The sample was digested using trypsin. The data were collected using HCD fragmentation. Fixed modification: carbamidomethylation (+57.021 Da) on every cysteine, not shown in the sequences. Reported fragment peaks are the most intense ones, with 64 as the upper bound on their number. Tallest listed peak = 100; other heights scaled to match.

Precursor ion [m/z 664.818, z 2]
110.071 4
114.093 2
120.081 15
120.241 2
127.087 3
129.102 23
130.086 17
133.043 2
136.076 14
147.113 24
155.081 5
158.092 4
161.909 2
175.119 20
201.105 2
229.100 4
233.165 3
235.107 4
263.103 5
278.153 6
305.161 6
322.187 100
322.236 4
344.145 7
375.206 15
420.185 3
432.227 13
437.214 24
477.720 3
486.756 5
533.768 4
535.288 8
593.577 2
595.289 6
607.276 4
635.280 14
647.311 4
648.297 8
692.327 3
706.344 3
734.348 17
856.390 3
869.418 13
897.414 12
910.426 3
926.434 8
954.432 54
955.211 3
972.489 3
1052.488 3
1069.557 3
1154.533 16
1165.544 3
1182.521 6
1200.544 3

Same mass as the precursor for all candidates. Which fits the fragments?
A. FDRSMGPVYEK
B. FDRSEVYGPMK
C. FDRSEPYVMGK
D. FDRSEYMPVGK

Answer B: FDRSEVYGPMK. How many b and y ions match? 5 for A, 14 for B, 6 for C and 6 for D.

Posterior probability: 0.99
Peak labels: Imm-F = 120.081, int GP-CO = 127.087, y1-H2O = 129.102, y1-NH3 = 130.086, Imm-Y = 136.076, y1 = 147.113, int GP = 155.081, int PM-CO = 201.105, int PM = 229.100, a2 = 235.107, b2 = 263.103, y2 = 278.153, y3 = 375.206, y4 = 432.227, b8^2 = 477.720, y9^2 = 533.768, y5 = 595.289, b5 = 635.280, b6 = 734.348, a7 = 869.418, b7 = 897.414, y8 = 910.426, a8 = 926.434, b8 = 954.432, a10 = 1154.533, b10 = 1182.521